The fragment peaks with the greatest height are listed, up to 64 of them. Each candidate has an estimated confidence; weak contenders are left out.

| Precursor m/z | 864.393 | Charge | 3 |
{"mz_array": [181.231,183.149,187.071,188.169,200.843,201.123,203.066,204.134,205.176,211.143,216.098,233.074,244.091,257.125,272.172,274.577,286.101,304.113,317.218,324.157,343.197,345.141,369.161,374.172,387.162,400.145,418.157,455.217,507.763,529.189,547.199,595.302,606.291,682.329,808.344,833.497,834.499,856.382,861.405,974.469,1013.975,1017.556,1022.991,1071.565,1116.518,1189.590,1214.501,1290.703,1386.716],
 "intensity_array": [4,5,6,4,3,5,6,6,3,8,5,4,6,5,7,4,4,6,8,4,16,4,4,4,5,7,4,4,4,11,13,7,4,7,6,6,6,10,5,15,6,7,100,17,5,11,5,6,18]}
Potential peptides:
  SDTGGEPPEFGAAADGDADRNMILGK 90%
Calculated mass: 2590.1606 Da
Intensity explained: 57%
Bond coverage: 9 of 25
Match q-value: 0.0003
Precursor neutral mass: 2590.157 Da
Stretches of unproven order: S1-D2, P8-D15, G16-D17, A18-I23, G25-K26
Ions assigned:
- 1022.99: y20 2+
- 974.47: y19 2+
- 547.20: b6
- 529.19: b6-H2O
- 1189.59: y11
- 317.22: y3
- 595.30: y11 2+
- 400.15: b5-H2O
- 1017.56: y9
- 203.07: b2
- 1013.98: y20-H2O 2+
- 304.11: b3
- 204.13: y2
- 244.09: internal GGE
- 187.07: internal GE
- 216.10: internal TGG
- 345.14: internal TGGE
- 286.10: b3-H2O
- 374.17: internal PEF
- 418.16: b5
- 324.16: internal EPP

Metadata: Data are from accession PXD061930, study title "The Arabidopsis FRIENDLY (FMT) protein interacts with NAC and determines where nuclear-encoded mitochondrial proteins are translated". Derived from Arabidopsis thaliana. The peptides come from proteins digested with trypsin. The experiment used Q Exactive Plus as its mass spectrometer.